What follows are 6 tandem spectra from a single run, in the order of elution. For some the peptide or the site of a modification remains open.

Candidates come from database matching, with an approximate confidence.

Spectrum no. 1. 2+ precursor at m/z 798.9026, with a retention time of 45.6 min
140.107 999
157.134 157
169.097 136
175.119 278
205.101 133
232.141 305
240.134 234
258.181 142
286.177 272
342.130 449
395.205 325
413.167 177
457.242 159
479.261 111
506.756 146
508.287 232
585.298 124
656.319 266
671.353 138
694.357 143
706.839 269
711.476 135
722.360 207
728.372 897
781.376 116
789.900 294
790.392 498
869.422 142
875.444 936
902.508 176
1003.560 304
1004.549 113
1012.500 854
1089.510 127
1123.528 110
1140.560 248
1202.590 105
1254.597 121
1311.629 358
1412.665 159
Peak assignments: 175.119 -> y1; 232.141 -> y2; 395.205 -> y3; 508.287 -> y4; 671.353 -> y5; 728.372 -> y6; 875.444 -> y7; 1012.500 -> y8; 506.756 -> y8²⁺; 1140.560 -> y9; 1254.597 -> y10; 1311.629 -> y11; 656.319 -> y11²⁺; 1412.665 -> y12; 706.839 -> y12²⁺; 286.177 -> b2; 457.242 -> b4; 585.298 -> b5; 722.360 -> b6; 869.422 -> b7; 1089.510 -> b9; 1202.590 -> b10; 1123.528 -> y9-NH3; 157.134 -> a1; 258.181 -> a2; 789.900 -> precursor-H2O²⁺; 790.392 -> precursor-NH3²⁺
Top candidate: [Propionyl]-KTGNQHFGYLYGR
Assignment confidence: 0.75
Lower-ranked matches: K[Propionyl]TGNQHFGYLYGR [0.15]
The doubt is over which residue is modified.

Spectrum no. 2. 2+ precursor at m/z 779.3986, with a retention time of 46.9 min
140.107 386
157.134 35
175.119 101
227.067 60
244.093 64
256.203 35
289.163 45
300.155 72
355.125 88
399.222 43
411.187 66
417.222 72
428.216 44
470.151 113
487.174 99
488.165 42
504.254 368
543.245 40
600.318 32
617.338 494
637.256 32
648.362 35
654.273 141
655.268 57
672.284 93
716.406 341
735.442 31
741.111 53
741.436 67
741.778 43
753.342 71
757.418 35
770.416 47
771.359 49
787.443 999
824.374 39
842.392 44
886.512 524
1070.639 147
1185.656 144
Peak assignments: 175.119 -> y1; 289.163 -> y2; 417.222 -> y3; 504.254 -> y4; 617.338 -> y5; 716.406 -> y6; 787.443 -> y7; 886.512 -> y8; 1070.639 -> y9; 1185.656 -> y10; 488.165 -> b4; 672.284 -> b5; 771.359 -> b6; 842.392 -> b7; 600.318 -> y5-NH3; 770.416 -> y7-NH3; 648.362 -> y11-H2O²⁺; 227.067 -> b2-H2O; 355.125 -> b3-H2O; 470.151 -> b4-H2O; 654.273 -> b5-H2O; 753.342 -> b6-H2O; 824.374 -> b7-H2O; 244.093 -> DQ internal; 300.155 -> DK[Propionyl] internal; 399.222 -> DK[Propionyl]V internal; 428.216 -> QDK[Propionyl] internal; 543.245 -> DQDK[Propionyl] internal
Top candidate: EDQDK[Propionyl]VAVLSQNR
Assignment confidence: 0.90

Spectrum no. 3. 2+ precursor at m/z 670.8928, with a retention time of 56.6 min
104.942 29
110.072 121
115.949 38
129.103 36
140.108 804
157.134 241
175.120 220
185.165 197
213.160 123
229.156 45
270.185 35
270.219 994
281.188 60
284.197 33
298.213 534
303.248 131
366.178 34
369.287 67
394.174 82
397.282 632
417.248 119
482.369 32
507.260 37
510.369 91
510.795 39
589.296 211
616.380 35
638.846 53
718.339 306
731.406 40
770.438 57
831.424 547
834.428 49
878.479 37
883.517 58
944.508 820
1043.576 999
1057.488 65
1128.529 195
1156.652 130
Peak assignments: 175.120 -> y1; 417.248 -> y3; 589.296 -> y5; 718.339 -> y6; 831.424 -> y7; 944.508 -> y8; 1043.576 -> y9; 1156.652 -> y10; 298.213 -> b2; 397.282 -> b3; 510.369 -> b4; 281.188 -> b2-NH3; 157.134 -> a1; 270.219 -> a2; 369.287 -> a3; 482.369 -> a4; 185.165 -> LV-CO internal; 213.160 -> LV internal
Top candidate: K[Propionyl]LVIIEGDLER
Assignment confidence: 0.90

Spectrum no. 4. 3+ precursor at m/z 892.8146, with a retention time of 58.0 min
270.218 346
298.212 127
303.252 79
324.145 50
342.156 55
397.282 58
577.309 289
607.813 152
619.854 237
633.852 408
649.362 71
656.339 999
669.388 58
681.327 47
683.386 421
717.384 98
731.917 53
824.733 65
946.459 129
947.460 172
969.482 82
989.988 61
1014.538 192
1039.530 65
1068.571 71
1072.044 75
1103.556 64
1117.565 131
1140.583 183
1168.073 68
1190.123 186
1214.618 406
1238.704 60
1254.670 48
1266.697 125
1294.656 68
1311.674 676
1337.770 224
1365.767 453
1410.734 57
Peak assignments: 947.460 -> y7; 1117.565 -> y9; 1214.618 -> y10; 607.813 -> y10²⁺; 1311.674 -> y11; 656.339 -> y11²⁺; 1410.734 -> y12; 1014.538 -> y17²⁺; 1072.044 -> y18²⁺; 1140.583 -> y19²⁺; 1190.123 -> y20²⁺; 298.212 -> b2; 397.282 -> b3; 649.362 -> b5; 577.309 -> b9²⁺; 1266.697 -> b10; 633.852 -> b10²⁺; 1365.767 -> b11; 683.386 -> b11²⁺; 731.917 -> b12²⁺; 270.218 -> a2; 1238.704 -> a10; 1337.770 -> a11
Top candidate: K[Propionyl]IVHDYRQGIVPPGLTENELWR
Assignment confidence: 0.35
Lower-ranked matches: [Propionyl]-KIVHDYRQGIVPPGLTENELWR [0.05]
The doubt is over which residue is modified.

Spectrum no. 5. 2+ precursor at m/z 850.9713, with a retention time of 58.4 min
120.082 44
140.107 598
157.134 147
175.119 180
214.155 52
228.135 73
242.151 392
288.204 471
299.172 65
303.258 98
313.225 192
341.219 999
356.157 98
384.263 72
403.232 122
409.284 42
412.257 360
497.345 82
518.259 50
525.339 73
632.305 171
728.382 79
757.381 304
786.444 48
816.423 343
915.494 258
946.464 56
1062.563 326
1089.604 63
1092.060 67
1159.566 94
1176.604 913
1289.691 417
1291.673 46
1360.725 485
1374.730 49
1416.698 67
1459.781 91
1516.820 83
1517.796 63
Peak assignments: 175.119 -> y1; 288.204 -> y2; 403.232 -> y3; 518.259 -> y4; 632.305 -> y5; 816.423 -> y6; 915.494 -> y7; 1062.563 -> y8; 1176.604 -> y9; 1289.691 -> y10; 1360.725 -> y11; 1459.781 -> y12; 1516.820 -> y13; 242.151 -> b2; 341.219 -> b3; 412.257 -> b4; 525.339 -> b5; 786.444 -> b7; 1159.566 -> y9-NH3; 157.134 -> a1; 214.155 -> a2; 313.225 -> a3; 384.263 -> a4; 497.345 -> a5; 228.135 -> IN internal; 299.172 -> K[Propionyl]N internal; 120.082 -> immonium F
Top candidate: K[Propionyl]GVAINFVK[Propionyl]NDDIR
Assignment confidence: 0.85

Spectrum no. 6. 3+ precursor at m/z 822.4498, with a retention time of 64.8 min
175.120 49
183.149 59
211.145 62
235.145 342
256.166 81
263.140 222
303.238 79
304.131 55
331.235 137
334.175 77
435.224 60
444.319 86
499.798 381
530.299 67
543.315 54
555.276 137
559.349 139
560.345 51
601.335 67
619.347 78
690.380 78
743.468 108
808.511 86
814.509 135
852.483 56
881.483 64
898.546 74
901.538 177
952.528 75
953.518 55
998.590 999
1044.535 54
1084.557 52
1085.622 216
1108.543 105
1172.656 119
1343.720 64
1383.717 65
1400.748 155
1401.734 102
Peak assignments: 331.235 -> y2; 444.319 -> y3; 559.349 -> y4; 743.468 -> y5; 814.509 -> y6; 901.538 -> y7; 998.590 -> y8; 499.798 -> y8²⁺; 1085.622 -> y9; 543.315 -> y9²⁺; 1172.656 -> y10; 1343.720 -> y12; 1400.748 -> y13; 263.140 -> b2; 334.175 -> b3; 881.483 -> b8; 1383.717 -> y13-NH3; 235.145 -> a2; 256.166 -> AK[Propionyl] internal; 435.224 -> ASYL internal; 555.276 -> PSAK[Propionyl]D internal
Top candidate: YVASYLLAALGGNSSPSAK[Propionyl]DIK[Propionyl]K
Assignment confidence: 0.90

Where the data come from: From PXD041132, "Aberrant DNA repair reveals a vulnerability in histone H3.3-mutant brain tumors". The sample under study is from Homo sapiens. Recorded for this sample: strain: U2OS; material: cells (histone gel bands from total extract). Proteins were subjected to digestion with trypsin. Acquired on Q Exactive HF with HCD.